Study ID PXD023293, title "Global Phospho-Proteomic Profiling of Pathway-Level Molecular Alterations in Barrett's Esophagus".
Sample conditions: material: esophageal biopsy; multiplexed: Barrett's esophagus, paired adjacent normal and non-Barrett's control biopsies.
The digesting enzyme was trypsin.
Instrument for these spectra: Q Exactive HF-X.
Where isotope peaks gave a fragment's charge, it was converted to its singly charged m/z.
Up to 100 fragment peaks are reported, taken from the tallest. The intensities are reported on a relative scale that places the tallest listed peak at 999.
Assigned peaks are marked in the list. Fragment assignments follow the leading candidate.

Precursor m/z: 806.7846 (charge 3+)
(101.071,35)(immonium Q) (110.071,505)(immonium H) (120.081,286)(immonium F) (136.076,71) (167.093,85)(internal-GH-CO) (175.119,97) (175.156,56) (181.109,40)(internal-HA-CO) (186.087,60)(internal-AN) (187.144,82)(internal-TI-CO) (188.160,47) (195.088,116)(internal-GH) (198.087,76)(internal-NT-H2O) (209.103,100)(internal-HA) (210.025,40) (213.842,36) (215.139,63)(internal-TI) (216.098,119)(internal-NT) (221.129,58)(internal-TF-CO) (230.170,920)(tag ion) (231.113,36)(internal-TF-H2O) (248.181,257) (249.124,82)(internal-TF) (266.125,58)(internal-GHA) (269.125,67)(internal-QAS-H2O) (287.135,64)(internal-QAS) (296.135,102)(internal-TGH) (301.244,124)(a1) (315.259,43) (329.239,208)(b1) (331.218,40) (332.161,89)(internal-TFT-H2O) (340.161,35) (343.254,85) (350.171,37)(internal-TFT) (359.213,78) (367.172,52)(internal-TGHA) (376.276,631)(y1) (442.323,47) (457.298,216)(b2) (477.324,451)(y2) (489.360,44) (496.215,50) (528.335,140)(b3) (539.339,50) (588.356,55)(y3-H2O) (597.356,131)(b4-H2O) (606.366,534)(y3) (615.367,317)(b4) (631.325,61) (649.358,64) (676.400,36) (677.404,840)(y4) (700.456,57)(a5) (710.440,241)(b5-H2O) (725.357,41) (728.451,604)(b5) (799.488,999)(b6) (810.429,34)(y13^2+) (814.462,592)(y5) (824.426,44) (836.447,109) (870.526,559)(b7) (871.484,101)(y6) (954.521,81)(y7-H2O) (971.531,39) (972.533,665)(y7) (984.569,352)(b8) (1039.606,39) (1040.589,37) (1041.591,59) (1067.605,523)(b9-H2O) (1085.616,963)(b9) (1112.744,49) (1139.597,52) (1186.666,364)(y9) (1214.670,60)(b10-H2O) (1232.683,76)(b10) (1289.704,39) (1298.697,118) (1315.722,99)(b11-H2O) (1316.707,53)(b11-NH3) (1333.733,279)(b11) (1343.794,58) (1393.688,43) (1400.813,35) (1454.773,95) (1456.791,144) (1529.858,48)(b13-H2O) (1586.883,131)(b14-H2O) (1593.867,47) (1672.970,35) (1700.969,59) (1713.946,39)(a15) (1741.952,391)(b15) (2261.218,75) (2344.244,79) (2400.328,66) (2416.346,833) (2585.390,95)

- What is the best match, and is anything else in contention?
  (tmt)-VQASLAANTFTITGHAETK(tmt)
Confidence: firm

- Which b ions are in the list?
  b1, b2, b3, b4, b5, b6, b7, b8, b9, b10, b11 and b15.

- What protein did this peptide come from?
  Transcription factor BTF3 (BTF3, P20290), residues 123 to 141.